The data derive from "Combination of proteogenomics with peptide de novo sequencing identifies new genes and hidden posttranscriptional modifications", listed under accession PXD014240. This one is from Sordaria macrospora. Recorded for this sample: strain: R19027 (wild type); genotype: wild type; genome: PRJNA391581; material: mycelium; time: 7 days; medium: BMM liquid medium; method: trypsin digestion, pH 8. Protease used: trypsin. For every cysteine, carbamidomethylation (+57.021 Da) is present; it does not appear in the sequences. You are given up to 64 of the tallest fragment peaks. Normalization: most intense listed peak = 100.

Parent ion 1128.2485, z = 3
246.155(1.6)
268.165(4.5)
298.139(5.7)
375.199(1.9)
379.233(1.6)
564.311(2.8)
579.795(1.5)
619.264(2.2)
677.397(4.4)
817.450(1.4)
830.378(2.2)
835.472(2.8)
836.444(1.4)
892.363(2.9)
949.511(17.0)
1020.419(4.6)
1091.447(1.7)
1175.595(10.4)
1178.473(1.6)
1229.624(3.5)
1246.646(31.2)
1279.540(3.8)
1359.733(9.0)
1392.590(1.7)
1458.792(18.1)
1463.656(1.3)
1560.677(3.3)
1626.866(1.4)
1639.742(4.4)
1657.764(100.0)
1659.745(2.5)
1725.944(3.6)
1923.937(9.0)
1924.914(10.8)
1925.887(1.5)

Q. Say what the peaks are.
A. 246.155 -> y2, 268.165 -> int(VPA), 298.139 -> int(PEA), 375.199 -> y3, 379.233 -> int(PPAL), 564.311 -> b5, 579.795 -> b11-NH3(2+), 619.264 -> y5, 677.397 -> b6, 817.450 -> b8-H2O, 835.472 -> b8, 892.363 -> y8, 949.511 -> b9, 1020.419 -> y10, 1091.447 -> y11, 1175.595 -> b11, 1178.473 -> y12, 1229.624 -> b12-NH3, 1246.646 -> b12, 1279.540 -> y13, 1359.733 -> b13, 1458.792 -> b14, 1463.656 -> y15, 1626.866 -> b16, 1639.742 -> y17-H2O, 1657.764 -> y17, 1725.944 -> b17, 1924.914 -> y20

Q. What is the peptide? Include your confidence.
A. LAEHLISANPEAIVPAVPPALTSAGAGTDEDEAR
How sure: confident, 99%
Alternatives: n/a